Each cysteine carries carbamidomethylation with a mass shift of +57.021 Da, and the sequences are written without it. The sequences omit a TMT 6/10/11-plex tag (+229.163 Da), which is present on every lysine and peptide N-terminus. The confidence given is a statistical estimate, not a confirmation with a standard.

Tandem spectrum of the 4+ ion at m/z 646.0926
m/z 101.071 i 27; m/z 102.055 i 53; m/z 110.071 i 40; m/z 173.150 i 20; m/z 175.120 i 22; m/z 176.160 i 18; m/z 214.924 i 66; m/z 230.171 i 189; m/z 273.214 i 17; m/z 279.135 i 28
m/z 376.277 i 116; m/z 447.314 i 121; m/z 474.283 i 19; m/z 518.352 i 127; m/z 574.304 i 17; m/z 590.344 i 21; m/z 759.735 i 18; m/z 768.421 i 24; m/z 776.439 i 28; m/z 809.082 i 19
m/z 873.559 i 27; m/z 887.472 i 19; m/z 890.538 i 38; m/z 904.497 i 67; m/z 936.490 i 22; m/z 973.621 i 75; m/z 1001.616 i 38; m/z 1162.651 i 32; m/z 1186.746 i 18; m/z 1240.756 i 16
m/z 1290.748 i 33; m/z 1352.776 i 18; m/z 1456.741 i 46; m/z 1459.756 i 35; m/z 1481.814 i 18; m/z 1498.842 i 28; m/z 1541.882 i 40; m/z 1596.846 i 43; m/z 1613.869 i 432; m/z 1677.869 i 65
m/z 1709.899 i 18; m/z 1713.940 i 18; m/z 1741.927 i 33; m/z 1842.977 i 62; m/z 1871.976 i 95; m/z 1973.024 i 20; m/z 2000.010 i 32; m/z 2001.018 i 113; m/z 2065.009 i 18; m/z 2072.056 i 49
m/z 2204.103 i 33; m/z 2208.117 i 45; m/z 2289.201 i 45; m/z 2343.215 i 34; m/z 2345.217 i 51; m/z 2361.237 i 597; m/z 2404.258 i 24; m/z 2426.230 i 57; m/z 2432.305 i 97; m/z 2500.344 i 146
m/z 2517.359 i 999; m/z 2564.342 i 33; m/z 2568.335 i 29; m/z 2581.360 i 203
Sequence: ATNKQM(+15.99)REEDQEEAAK (probable, 90%)
PTMs: oxidation on M6 | Formula: C98[13C]12H184N27[15N]3O38S | Calculated mass: 2580.3422 Da | Error: -0.4 ppm | Matched intensity: 35% | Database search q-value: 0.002 | From protein: Ribosome biogenesis regulatory protein homolog (RRS1, Q15050) | Organism: Homo sapiens
Peaks accounted for:
- imm Q, 101.071
- imm E, 102.055
- tag ion, 230.171
- a1, 273.214
- y1, 376.277
- y2, 447.314
- y3, 518.352
- y5, 776.439
- b4, 873.559
- y6-17, 887.472
- y6, 904.497
- a5, 973.621
- b5, 1001.616
- b7-64, 1240.756
- b9-64, 1498.842
- b10-64, 1613.869
- b10, 1677.869
- b11-64, 1741.927
- b13-64, 2000.010
- parent, 2581.360

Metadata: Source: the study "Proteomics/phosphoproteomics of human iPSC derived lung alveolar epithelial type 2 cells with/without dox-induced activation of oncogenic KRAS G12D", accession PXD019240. This one is from Homo sapiens. Sample conditions: strain: iPSC line with NKX2-1 GFP and SFTPC tdTomato reporters; material: iPSC-derived alveolar epithelial type 2 cells; genotype: doxycycline-inducible KRAS G12D in AAVS1; extract: whole proteome; tmt mix: doxycycline vs vehicle. The peptides result from digestion with trypsin. The instrument used was Q Exactive HF-X. Where isotope peaks gave a fragment's charge, it was converted to its singly charged m/z.